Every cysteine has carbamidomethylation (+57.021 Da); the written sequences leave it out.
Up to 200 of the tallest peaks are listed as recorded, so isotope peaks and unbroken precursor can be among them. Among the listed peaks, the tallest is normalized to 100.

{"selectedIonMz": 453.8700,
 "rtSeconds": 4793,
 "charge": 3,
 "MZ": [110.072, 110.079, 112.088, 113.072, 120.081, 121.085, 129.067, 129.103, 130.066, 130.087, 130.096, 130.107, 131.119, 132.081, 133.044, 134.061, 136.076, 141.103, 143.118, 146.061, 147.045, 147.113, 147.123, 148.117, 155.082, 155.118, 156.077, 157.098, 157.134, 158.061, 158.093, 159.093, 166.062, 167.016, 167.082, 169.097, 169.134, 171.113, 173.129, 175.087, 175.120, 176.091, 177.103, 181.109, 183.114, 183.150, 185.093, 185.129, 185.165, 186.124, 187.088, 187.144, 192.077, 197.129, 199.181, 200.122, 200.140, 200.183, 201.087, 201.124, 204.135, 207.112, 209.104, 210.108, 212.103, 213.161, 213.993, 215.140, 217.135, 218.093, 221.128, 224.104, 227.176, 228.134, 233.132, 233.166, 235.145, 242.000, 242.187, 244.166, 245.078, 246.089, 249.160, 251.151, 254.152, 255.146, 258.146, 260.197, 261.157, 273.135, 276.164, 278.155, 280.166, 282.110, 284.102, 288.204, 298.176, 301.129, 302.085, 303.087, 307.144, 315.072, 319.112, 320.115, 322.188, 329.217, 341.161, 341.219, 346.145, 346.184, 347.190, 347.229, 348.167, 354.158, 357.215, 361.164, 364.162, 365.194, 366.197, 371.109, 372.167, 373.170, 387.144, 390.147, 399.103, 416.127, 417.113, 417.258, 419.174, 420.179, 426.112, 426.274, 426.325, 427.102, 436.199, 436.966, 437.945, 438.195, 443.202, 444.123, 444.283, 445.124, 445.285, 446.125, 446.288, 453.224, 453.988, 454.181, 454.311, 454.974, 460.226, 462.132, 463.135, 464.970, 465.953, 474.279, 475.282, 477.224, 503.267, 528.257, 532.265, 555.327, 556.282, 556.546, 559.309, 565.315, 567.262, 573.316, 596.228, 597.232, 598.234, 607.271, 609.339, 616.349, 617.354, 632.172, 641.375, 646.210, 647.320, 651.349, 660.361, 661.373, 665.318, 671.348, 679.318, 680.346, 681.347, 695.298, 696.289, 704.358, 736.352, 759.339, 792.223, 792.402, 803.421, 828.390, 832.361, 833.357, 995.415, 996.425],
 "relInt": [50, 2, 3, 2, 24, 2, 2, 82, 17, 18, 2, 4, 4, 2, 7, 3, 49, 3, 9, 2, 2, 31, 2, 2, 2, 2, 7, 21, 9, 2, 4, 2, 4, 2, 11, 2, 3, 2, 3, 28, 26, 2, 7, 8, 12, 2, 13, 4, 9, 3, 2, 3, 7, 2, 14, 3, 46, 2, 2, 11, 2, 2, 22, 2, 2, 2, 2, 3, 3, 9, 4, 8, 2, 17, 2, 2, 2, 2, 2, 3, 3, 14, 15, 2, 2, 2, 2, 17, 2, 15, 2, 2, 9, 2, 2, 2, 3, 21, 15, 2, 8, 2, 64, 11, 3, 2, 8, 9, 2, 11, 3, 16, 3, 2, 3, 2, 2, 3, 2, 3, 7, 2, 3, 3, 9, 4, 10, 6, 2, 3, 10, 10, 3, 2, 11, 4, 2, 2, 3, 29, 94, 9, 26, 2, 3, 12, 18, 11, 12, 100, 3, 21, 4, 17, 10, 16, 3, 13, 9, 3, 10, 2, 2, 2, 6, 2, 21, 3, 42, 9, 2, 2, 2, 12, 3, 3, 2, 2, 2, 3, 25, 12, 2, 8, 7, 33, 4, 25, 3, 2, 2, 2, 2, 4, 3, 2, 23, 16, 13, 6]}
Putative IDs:
  (carb)-LAHYHVCCTR	0.90
Elemental formula: C56H86N20O16S2 | Error: -6.6 ppm | Share of listed intensity explained: 25% | Taxon: Homo sapiens | Measured neutral mass: 1358.588 Da
Annotated peaks:
110.072 imm H
112.088 imm R-NH3
129.103 a1
133.044 imm C(cam)
136.076 imm Y
157.098 b1
158.093 y1-NH3
175.120 y1
200.140 a2
228.134 b2
276.164 y2
365.194 b3
366.197 b3 iso1
372.167 int(AHY)
373.170 int(AHY) iso1
419.174 y3-NH3
436.199 y3
528.257 b4
596.228 y4
597.232 y4 iso1
598.234 y4 iso2
665.318 b5
695.298 y5
832.361 y6
995.415 y7
996.425 y7 iso1

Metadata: The sample comes from Homo sapiens. Conditions of this sample: strain: HEK293T; material: cells; method: Q Exactive, data-dependent MS/MS. For digestion, trypsin was used. Spectra were acquired by HCD fragmentation.